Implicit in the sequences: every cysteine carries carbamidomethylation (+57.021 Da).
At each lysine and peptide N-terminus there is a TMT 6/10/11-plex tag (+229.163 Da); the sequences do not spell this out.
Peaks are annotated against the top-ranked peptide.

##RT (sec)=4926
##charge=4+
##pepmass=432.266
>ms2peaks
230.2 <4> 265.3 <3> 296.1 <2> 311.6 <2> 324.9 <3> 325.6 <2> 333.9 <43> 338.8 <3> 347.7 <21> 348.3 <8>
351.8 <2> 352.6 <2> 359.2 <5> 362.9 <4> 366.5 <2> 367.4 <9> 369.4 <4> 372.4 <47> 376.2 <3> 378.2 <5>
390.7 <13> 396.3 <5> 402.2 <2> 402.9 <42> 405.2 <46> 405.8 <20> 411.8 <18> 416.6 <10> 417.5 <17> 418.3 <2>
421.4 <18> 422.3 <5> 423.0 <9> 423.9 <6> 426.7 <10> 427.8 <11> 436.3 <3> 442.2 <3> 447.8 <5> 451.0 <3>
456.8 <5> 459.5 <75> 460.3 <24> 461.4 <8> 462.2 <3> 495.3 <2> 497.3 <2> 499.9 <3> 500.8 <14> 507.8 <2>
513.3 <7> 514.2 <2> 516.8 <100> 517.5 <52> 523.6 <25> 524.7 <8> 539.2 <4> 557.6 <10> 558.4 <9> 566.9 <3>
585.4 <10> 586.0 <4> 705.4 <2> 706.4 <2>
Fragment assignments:
* 376.2 = y1 +K
* 367.4 = y2(2+) +K
* 402.9 = y3(2+) +A
* 459.5 = y4(2+) +I
* 516.8 = y5(2+) +D
* 585.4 = y6(2+) +H
* 390.7 = y6(3+)
* 423.0 = y7(3+) +P
* 359.2 = b1 +E
* 347.7 = b4(2+) +TPH
* 405.2 = b5(2+) +D
* 427.8 = precursor-H2O(4+)
Peptide matches: {"ETPHDIAKK": "99%"}
Calculated mass: 1725.0394 Da
Bond coverage: 8 of 8
Organism: Rattus norvegicus
Measured neutral mass: 1725.035 Da
Order taken from the database: none

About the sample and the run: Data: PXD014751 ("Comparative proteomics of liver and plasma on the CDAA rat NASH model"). The sample was prepared from Rattus norvegicus. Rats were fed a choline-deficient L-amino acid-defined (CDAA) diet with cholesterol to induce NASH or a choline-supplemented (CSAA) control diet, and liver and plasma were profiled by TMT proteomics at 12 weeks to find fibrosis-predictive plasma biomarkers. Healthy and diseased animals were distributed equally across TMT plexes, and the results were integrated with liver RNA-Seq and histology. Sample conditions: strain: Han Wistar (RjHan:WI); time: 12 weeks on diet; diet: CDAA and CSAA animals mixed in one TMT plex. Digestion of the proteins employed trypsin. The spectra come from Orbitrap Fusion Lumos, and fragmentation was by CID. Fragment m/z values are accurate only to about 0.5.